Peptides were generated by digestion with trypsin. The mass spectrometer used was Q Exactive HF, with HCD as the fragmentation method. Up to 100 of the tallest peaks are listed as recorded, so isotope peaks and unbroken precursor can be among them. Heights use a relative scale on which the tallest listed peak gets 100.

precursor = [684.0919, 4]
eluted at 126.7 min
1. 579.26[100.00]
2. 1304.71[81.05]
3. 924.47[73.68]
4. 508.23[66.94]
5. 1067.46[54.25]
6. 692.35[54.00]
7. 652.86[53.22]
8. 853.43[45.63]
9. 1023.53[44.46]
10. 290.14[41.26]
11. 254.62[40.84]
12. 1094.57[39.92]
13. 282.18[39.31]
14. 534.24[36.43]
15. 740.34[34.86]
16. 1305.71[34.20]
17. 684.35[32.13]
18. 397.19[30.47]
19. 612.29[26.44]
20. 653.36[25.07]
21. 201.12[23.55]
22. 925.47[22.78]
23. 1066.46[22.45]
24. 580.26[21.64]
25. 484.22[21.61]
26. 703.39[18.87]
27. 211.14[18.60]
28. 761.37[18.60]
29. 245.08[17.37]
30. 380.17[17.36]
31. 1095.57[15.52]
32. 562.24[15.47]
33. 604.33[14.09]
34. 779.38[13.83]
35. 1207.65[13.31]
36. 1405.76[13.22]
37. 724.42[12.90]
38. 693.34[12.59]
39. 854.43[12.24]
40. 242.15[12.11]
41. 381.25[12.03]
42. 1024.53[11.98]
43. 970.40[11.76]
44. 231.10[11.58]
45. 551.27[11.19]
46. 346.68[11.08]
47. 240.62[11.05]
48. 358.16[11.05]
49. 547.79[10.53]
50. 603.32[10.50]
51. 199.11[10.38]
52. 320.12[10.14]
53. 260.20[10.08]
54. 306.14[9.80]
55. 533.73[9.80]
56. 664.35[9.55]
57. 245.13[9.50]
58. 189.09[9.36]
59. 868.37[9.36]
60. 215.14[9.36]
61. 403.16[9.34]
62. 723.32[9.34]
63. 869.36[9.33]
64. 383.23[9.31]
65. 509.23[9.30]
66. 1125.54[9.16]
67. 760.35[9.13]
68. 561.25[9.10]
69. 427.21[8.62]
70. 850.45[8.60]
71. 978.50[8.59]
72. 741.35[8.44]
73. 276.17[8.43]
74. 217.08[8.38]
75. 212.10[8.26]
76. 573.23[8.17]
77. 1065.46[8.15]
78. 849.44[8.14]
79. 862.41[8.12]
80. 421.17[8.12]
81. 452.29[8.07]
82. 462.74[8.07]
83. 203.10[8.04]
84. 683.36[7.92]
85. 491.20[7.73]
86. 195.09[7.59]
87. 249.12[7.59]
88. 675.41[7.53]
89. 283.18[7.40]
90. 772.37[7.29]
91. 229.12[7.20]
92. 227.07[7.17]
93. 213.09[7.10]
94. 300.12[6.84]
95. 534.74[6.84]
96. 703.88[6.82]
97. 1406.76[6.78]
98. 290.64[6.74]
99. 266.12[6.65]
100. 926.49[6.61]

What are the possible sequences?
- HGANQALSTEDGFTPLAVALQQGHDR | near certain, 99%

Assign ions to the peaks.
int ST	189.09
b2	195.09
int TP	199.11
int LS	201.12
int TE-CO	203.10
int PL	211.14
int TE-H2O	213.09
int ED-CO	217.08
int ED-H2O	227.07
int TE	231.10
int LQ	242.15
int ED	245.08
int FT	249.12
b5++	254.62
b3	266.12
int PLA	282.18
int PLA iso1	283.18
b6++	290.14
b6++ iso1	290.64
int GFT	306.14
int DGF	320.12
b7++	346.68
b4	380.17
int PLAV	381.25
int TPLA	383.23
int DGFT	421.17
y3	427.21
int PLAVA	452.29
y8++	462.74
y4	484.22
b5-NH3	491.20
b5	508.23
b5 iso1	509.23
y10++	547.79
a6	551.27
b6-H2O	561.25
b6-NH3	562.24
b6	579.26
b6 iso1	580.26
y11++	604.33
y5	612.29
y12++	652.86
y12++ iso1	653.36
a7	664.35
b7	692.35
y13++	703.39
y6-NH3	723.32
y6	740.34
y6 iso1	741.35
b8-H2O	761.37
b8	779.38
y7	853.43
y7 iso1	854.43
b9-H2O	862.41
y8	924.47
y8 iso1	925.47
y9	1023.53
y9 iso1	1024.53
y10	1094.57
y11	1207.65
y12	1304.71
y12 iso1	1305.71
y13	1405.76
y13 iso1	1406.76

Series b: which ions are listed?
b2, b3, b4, b5, b6, b7 and b8.

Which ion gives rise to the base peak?
Ion: b6. m/z: 579.26. Corresponds to the first 6 residues (HGANQA), charge 1+.

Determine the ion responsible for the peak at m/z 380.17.
m/z 380.17 is due to b4, that is, the first 4 residues (HGAN), charge 1+.

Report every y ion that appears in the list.
y3, y4, y5, y6, y7, y8, y9, y10, y11, y12 and y13.